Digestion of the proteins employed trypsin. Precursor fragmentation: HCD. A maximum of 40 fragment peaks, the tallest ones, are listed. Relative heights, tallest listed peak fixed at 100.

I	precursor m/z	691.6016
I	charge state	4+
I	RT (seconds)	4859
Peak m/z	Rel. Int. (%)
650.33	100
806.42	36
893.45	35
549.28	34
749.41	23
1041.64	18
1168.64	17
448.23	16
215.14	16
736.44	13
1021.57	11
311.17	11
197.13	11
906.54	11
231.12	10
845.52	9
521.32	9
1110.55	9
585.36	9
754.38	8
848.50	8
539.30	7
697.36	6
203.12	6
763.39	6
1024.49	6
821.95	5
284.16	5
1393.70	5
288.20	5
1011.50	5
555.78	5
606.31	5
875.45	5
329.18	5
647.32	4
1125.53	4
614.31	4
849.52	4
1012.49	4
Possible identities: {"LTNPTYGDLNHLVSLTMSGVTTC[+57.0215]LR": "99%"}
Stretches of unproven order: L1-T2, P4-S14, G19-V20, L24-R25
Peak identities: 197.13 b(2)-H2O, 215.14 b(2), 288.20 y(2), 311.17 b(3)-H2O, 329.18 b(3), 448.23 y(3), 549.28 y(4), 650.33 y(5), 754.38 b(14)-H2O^2+, 763.39 b(14)^2+, 806.42 y(7), 875.45 y(8)-H2O, 893.45 y(8), 1024.49 y(9), 1110.55 y(20)-NH3^2+, 1125.53 y(10)
Probable second peptide in the scan: TLFDGLSFITIR/2 at m/z 691.89, with 736.44 y(6), 849.52 y(7), 906.54 y(8), 1021.57 y(9), 1168.64 y(10)